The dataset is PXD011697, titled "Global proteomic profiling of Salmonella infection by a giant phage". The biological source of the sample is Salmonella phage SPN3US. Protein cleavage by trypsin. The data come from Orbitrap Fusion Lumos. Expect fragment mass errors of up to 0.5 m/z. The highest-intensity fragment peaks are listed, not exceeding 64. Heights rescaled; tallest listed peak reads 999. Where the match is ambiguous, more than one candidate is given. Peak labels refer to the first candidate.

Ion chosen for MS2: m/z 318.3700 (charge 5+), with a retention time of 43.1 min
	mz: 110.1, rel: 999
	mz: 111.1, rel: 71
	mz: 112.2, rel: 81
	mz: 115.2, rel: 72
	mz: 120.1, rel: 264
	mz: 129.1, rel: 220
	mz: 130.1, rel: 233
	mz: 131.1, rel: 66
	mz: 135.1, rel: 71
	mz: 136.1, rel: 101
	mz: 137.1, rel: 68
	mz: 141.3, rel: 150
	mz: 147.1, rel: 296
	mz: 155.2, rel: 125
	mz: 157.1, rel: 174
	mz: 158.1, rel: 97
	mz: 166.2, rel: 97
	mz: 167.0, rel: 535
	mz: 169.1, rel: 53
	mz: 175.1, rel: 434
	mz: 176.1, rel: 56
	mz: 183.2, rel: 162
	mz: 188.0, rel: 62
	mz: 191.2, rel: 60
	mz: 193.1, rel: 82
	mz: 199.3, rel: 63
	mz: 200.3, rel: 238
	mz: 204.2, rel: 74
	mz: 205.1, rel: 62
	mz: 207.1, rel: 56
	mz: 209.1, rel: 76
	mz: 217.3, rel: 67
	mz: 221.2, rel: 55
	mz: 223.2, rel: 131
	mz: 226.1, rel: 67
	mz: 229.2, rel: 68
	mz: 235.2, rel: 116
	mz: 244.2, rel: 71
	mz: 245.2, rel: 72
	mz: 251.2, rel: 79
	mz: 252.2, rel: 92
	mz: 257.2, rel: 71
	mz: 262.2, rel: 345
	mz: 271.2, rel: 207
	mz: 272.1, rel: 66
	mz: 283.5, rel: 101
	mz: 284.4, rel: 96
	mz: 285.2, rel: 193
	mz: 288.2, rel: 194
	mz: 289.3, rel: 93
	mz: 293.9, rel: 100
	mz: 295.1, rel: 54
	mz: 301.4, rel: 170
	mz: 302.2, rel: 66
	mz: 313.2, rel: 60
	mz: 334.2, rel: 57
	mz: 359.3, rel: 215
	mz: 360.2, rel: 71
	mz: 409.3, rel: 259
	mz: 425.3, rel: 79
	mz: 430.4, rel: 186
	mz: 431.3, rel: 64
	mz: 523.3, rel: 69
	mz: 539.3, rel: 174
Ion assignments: 110.1 -> immonium H | 157.1 -> y1-H2O | 175.1 -> y1 | 183.2 -> b3²⁺ | 262.2 -> b5²⁺ | 288.2 -> y2 | 359.3 -> y3 | 360.2 -> y3 M+1 | 430.4 -> y4 | 431.3 -> y4 M+1 | 523.3 -> b5
Proposed sequence: LNHSATHLM[Oxidation]HAALR
Certainty: secure
Mods: oxidation on M9 | Precursor error: +2.3 ppm | Share of listed intensity explained: 32% | Backbone bonds with an ion: 6 of 13 | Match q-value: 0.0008 | Measured neutral mass: 1586.814 Da | Residues whose order the peaks leave open: L1-H3, S4-A5, T6-H10